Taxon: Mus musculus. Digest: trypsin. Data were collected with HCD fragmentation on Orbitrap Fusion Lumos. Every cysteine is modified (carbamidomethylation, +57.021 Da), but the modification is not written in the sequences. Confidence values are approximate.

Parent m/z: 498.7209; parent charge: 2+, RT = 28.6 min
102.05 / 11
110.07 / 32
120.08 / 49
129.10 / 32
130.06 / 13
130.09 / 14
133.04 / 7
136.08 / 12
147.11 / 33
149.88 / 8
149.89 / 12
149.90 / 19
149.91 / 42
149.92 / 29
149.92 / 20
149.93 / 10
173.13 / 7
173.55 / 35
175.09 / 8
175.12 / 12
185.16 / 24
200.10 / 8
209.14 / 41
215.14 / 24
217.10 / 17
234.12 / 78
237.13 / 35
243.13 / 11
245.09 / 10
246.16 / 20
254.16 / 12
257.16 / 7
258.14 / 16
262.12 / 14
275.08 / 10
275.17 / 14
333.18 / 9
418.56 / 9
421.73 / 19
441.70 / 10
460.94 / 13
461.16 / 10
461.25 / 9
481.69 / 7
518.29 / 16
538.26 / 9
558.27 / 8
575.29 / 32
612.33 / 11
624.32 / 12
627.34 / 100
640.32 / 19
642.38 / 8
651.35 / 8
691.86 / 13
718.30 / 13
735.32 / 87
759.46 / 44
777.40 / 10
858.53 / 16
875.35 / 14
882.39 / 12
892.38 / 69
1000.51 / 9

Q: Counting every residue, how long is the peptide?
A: Residue count: 7.

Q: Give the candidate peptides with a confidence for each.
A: NFCNWQK (prob. 99%)

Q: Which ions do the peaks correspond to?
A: 735.32 is y5, 234.12 is a2, 120.08 is immonium F, 147.11 is y1, 129.10 is y1-H2O, 575.29 is y4, 258.14 is y2-NH3, 130.09 is y1-NH3, 275.17 is y2, 262.12 is b2, 718.30 is y5-NH3, 882.39 is y6, 441.70 is y6++, 245.09 is b2-NH3, 461.16 is int(CNW), 461.25 is y3, 558.27 is y4-NH3, 133.04 is immonium C(cam), 257.16 is y2-H2O

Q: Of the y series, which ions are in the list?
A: y1, y2, y3, y4, y5 and y6.

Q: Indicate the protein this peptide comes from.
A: A disintegrin and metalloproteinase with thrombospondin motifs 1 (Adamts1, Q3U0I4), residues 332 to 338.

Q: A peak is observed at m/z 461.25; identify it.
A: m/z 461.25 is y3: the last 3 residues (WQK), charge 1+.